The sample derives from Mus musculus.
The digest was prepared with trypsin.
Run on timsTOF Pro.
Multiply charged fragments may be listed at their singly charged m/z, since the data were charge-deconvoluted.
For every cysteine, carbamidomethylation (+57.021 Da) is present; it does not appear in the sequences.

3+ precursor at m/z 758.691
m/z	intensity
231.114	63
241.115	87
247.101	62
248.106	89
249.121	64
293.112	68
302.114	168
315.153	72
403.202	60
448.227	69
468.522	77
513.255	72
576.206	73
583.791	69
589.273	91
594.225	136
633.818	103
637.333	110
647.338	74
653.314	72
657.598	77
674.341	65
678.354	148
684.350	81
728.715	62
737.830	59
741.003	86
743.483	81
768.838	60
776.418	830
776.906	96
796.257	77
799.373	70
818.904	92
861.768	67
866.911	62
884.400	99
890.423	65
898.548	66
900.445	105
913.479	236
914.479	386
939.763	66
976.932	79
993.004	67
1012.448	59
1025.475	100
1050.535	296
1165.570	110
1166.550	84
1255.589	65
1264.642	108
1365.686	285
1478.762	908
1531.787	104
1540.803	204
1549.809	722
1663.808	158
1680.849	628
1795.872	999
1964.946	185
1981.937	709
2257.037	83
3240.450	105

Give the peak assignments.
mz,ion
776.418,y6
913.479,y7
1050.535,y8
1165.570,y9
1264.642,y10
1365.686,y11
1478.762,y12
1549.809,y13
1680.849,y14
1795.872,y15
1981.937,y16
293.112,b2
594.225,b4
799.373,b13++
513.255,y4-NH3
674.341,y11-H2O++
1531.787,y13-H2O
1663.808,y14-NH3
1964.946,y16-NH3
576.206,b4-H2O
302.114,WD internal

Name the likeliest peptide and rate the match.
EYWDMALTVDHHVFFAHR
Assignment confidence: almost certain
Also possible: none found

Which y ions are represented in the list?
y6, y7, y8, y9, y10, y11, y12, y13, y14, y15 and y16.

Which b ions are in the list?
b2, b4 and b13.

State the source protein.
Calicin (Ccin, Q8CDE2), residues 26 to 43.